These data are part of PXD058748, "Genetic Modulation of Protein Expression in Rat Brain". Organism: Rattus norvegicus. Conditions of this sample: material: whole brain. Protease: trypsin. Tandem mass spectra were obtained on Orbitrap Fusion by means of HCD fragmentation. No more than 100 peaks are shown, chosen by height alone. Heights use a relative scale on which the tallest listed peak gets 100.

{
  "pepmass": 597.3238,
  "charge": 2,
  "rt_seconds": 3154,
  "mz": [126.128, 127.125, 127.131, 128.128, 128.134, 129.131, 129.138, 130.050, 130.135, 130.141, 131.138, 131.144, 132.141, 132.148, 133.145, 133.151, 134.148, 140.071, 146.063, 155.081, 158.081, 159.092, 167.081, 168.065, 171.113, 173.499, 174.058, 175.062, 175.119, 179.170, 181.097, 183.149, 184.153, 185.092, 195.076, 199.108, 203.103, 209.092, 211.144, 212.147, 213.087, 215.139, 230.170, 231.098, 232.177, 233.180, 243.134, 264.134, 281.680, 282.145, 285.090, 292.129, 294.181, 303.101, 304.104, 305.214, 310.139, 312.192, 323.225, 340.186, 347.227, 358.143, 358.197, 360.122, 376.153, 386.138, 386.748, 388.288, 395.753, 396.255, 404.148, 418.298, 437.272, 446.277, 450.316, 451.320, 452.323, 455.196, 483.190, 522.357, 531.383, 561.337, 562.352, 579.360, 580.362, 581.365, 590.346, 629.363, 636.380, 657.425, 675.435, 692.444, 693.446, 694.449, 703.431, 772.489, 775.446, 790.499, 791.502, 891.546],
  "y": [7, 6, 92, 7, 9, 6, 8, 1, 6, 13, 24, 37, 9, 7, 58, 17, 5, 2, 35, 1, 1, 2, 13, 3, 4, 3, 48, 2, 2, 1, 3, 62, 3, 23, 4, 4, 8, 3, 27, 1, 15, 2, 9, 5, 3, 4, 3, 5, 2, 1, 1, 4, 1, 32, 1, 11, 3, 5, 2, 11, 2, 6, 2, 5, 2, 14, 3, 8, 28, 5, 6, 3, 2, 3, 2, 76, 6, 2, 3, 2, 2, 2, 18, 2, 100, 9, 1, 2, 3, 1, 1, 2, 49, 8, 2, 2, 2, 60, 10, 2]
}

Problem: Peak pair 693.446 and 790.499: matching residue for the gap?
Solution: The difference is 97.053, which corresponds to proline (P), residue mass 97.053.

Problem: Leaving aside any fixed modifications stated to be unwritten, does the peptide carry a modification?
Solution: The answer is yes: acetylation on the N-terminus and a TMTpro tag on K7.

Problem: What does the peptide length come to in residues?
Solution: A total of 7 residues.

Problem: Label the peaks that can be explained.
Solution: y(1) +K[TMTpro] = 451.320, y(2) +E = 580.362, y(3) +L = 693.446, y(4) +P = 790.499, y(4)++ = 395.753, y(5) +T = 891.546, y(5)++ = 446.277, b(1) +[Acetyl]-M = 174.058, b(2) +E = 303.101, b(3) +T = 404.148, y(2)-H2O = 562.352, y(3)-H2O = 675.435, y(4)-H2O = 772.489, y(4)-H2O++ = 386.748, y(5)-H2O++ = 437.272, b(2)-H2O = 285.090, b(3)-H2O = 386.138, b(4)-H2O = 483.190, a(1) = 146.063, a(3) = 376.153, internal TP-CO = 171.113, internal TP-H2O = 181.097, internal PL-CO = 183.149, internal TP = 199.108, internal ET-CO = 203.103, internal PL = 211.144, internal ET-H2O = 213.087, internal LE-CO = 215.139, internal ET = 231.098, internal LE = 243.134, internal TPL-H2O = 294.181, internal TPL = 312.192, internal PLE = 340.186, tag ion = 305.214, tag reporter = 126.128, tag reporter = 127.125, tag reporter = 127.131, tag reporter = 128.128, tag reporter = 128.134, tag reporter = 129.131, tag reporter = 129.138, tag reporter = 130.135, tag reporter = 130.141, tag reporter = 131.138, tag reporter = 131.144, tag reporter = 132.141, tag reporter = 132.148, tag reporter = 133.145, tag reporter = 133.151, tag reporter = 134.148, b(1) isotope = 175.062, internal PL-CO isotope = 184.153, internal PL isotope = 212.147, b(2) isotope = 304.104, y(4)++ isotope = 396.255, y(1) isotope = 452.323, y(2) isotope = 581.365, y(3) isotope = 694.449, y(4) isotope = 791.502

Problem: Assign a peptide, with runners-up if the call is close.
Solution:
1) [Acetyl]-METPLEK[TMTpro] | 99%

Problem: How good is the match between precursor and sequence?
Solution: A theoretical m/z of 597.3240 puts the error at -0.3 ppm.

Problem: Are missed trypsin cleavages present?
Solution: Missed cleavages: none.